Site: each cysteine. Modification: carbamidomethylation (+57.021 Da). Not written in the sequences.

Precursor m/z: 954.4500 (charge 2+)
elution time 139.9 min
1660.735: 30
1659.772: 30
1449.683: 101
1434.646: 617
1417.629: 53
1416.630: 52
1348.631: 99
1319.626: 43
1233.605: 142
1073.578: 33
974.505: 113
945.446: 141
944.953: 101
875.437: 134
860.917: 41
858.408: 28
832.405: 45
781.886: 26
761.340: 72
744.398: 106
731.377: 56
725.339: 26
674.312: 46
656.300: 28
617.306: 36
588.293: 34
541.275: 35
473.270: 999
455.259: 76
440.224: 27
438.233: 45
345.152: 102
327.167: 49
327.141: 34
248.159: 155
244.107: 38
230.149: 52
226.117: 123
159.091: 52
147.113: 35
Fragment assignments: y1 147.113, imm W 159.091, int PQ 226.117, y2-H2O 230.149, b2 244.107, y2 248.159, b3-H2O 327.141, int PQT 327.167, b3 345.152, b4-H2O 440.224, y4-H2O 455.259, y4 473.270, b5-H2O 541.275, y5 588.293, y10++ 617.306, b6-H2O 656.300, b6 674.312, y12++ 725.339, y6 744.398, y13++ 781.886, y14++ 832.405, y7-NH3 858.408, y15++ 860.917, y7 875.437, parent-H2O++ 944.953, parent-NH3++ 945.446, y8 974.505, y9 1073.578, y10 1233.605, b11 1319.626, y11 1348.631, b12-H2O 1416.630, b12-NH3 1417.629, b12 1434.646, y12 1449.683, b14 1659.772
Best hit: WGTLTDCVVMRDPQTK with an M+1 precursor (confidence 90%)
PTMs: only the fixed ones | Monoisotopic mass: 1905.9077 Da | Explained intensity: 95% | Cleavages seen: 14 of 15 | Order taken from the database: P13-Q14

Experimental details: This sample is of Homo sapiens origin. Precursors were fragmented using HCD.